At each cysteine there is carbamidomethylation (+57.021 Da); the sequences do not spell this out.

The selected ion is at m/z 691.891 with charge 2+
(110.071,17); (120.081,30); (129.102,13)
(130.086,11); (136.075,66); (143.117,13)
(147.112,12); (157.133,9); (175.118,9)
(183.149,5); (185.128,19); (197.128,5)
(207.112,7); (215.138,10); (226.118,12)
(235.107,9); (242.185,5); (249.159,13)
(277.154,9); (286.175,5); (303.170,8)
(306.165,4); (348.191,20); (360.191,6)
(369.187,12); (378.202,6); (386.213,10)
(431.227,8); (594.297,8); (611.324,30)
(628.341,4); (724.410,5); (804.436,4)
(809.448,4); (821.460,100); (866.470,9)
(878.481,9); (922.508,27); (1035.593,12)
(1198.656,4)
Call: IAYLTPLPQPNR
Confidence in the match: almost certain, 99%
Mods: none; Chemical formula: C64H103N17O17; Calculated monoisotopic mass: 1381.7718 Da; Intensity explained: 72%; Protein: Microsomal glutathione S-transferase 1 (MGST1, P10620); Protein positions: 119-130; Residues the ladder does not order: I1-A2, P8-Q9, P10-N11
Peak annotations: y1 (175.118); y3 (386.213); y5 (611.324); y6 (724.410); y7 (821.460); y8 (922.508); y9 (1035.593); y10 (1198.656); b2 (185.128); b3 (348.191); y3-NH3 (369.187); y5-NH3 (594.297); y7-NH3 (804.436); a2 (157.133); int(LT-H2O) (197.128); int(AY-CO) (207.112); int(LT) (215.138); int(PQ) (226.118); int(AY) (235.107); int(YL-CO) (249.159); int(YL) (277.154); int(YLT-H2O) (360.191); int(YLT) (378.202); Y immonium (136.075)

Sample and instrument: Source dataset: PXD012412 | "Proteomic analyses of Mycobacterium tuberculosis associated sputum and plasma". Species listed for the study: Mycobacterium tuberculosis and Homo sapiens. Sample details: extract: FASP tryptic digest. Proteins were subjected to digestion with trypsin. For these measurements the instrument was Q Exactive and fragmentation was done by HCD.